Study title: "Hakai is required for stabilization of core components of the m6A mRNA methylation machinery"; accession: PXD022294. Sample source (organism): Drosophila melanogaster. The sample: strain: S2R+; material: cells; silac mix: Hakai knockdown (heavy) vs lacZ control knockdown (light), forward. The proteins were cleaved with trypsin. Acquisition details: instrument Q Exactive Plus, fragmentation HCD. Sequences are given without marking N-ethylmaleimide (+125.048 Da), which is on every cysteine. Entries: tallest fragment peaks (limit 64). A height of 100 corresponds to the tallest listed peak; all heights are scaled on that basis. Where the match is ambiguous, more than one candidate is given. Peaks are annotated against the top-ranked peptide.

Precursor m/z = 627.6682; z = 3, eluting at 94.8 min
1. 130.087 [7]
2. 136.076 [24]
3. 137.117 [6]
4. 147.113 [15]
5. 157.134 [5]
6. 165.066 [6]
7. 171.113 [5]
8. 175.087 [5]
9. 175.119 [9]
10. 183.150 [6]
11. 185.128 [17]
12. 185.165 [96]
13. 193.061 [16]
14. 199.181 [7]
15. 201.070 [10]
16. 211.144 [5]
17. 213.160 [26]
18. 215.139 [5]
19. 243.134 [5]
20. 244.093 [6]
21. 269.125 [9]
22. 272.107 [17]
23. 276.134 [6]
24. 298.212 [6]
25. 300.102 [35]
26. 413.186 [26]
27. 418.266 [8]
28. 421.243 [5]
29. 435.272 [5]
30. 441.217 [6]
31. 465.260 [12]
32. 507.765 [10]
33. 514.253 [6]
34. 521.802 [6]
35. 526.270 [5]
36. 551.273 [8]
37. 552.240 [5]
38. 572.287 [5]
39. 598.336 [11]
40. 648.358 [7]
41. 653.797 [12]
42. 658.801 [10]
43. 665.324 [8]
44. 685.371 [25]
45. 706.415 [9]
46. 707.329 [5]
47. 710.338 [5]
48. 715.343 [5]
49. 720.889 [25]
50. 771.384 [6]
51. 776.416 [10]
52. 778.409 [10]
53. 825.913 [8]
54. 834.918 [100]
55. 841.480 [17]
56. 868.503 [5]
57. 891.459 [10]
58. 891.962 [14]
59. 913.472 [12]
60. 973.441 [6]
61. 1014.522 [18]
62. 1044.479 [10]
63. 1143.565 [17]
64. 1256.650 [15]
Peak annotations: 147.11 (y1), 418.27 (y4), 648.36 (y6), 776.42 (y7), 913.47 (y8), 1014.52 (y9), 507.77 (y9^2+), 1143.57 (y10), 572.29 (y10^2+), 1256.65 (y11), 685.37 (y12^2+), 720.89 (y13^2+), 834.92 (y14^2+), 891.46 (y15^2+), 213.16 (b2), 441.22 (b3), 130.09 (y1-NH3), 825.91 (y14-H2O^2+), 185.17 (a2), 157.13 (int(AI-CO)), 171.11 (int(GI)), 185.13 (int(AI)), 215.14 (int(LE-CO)), 243.13 (int(LE)), 272.11 (int(CA-CO)), 298.21 (int(AIL)), 300.10 (int(CA)), 413.19 (int(ICA)), 526.27 (int(ICAI)), 891.96 (y15^2+ isotope)
Peptide call: VICAILETHQTETGIK
Probability: 0.99
Modifications: only the fixed ones
Formula: C82H137N21O27S
Calculated monoisotopic mass: 1879.9713 Da
Error: +6.1 ppm
Intensity explained: 67%
Order taken from the database: T11-E12, T13-I15